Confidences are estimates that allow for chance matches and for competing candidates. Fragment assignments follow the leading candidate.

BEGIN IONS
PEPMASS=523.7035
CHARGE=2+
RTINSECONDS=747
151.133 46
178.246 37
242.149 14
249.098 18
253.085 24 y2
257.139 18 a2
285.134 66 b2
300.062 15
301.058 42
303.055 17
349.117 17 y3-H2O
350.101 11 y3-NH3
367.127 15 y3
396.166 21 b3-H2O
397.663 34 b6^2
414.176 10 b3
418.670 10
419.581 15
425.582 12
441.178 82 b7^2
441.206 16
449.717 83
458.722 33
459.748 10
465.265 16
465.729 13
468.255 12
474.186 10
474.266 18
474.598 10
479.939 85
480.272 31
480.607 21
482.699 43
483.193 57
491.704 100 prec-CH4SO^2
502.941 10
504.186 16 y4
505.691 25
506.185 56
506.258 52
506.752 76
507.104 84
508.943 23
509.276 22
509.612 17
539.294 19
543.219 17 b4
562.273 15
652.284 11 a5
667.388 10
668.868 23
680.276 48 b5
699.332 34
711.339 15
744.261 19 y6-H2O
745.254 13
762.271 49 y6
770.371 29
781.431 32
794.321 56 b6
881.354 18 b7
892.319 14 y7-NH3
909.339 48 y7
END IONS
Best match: HFEEHNSM(ox) (prob. 99%)
Modifications: oxidation on M8
Formula: C43H59N13O16S
Precursor mass error: +0.1 ppm
Explained intensity: 36%
Species: Homo sapiens
Precursor neutral mass: 1045.392 Da
Order not shown by the fragments: none

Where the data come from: Organism of origin: Homo sapiens. Sample details: material: CD34-enriched hematopoietic progenitor cells from mobilized blood; clinical group: benign (no hematological malignancy); extract: HLA class I peptides (W6/32 immunoaffinity); method: nano-LC-MS/MS, Orbitrap Fusion Lumos, CID, positive. The spectra come from peptides that were not subjected to protease digestion. The fragments were produced by CID.